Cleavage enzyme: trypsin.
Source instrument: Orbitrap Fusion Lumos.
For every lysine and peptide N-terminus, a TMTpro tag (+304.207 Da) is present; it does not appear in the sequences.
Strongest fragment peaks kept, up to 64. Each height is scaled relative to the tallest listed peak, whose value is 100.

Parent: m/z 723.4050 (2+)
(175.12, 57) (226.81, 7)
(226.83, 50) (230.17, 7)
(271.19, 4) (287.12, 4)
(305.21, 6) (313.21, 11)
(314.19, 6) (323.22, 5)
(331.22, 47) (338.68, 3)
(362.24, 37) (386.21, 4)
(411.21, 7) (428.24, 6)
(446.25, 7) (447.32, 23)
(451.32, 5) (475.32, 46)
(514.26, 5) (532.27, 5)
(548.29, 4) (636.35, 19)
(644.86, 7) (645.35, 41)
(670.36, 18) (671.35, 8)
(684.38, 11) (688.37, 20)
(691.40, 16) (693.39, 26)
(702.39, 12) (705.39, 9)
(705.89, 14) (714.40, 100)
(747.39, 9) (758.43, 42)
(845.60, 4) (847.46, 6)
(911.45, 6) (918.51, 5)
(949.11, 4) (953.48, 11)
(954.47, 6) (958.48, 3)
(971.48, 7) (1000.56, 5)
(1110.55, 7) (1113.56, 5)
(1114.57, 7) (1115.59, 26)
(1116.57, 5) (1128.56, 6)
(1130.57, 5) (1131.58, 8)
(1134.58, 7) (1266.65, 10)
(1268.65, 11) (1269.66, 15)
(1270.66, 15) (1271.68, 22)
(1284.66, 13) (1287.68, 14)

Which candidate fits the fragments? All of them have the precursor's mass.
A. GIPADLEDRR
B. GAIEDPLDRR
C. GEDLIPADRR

Answer: A (GIPADLEDRR).

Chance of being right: 0.99
Labelled peaks: 175.12 [y1], 331.22 [y2], 446.25 [y3], 688.37 [y5], 971.48 [y8], 362.24 [b1], 475.32 [b2], 758.43 [b5], 1000.56 [b7], 1115.59 [b8], 1271.68 [b9], 636.35 [b9++], 313.21 [y2-H2O], 314.19 [y2-NH3], 428.24 [y3-H2O], 670.36 [y5-H2O], 671.35 [y5-NH3], 953.48 [y8-H2O], 954.47 [y8-NH3], 447.32 [a2], 714.40 [precursor-H2O++], 514.26 [int. LEDR], 305.21 [cleaved tag]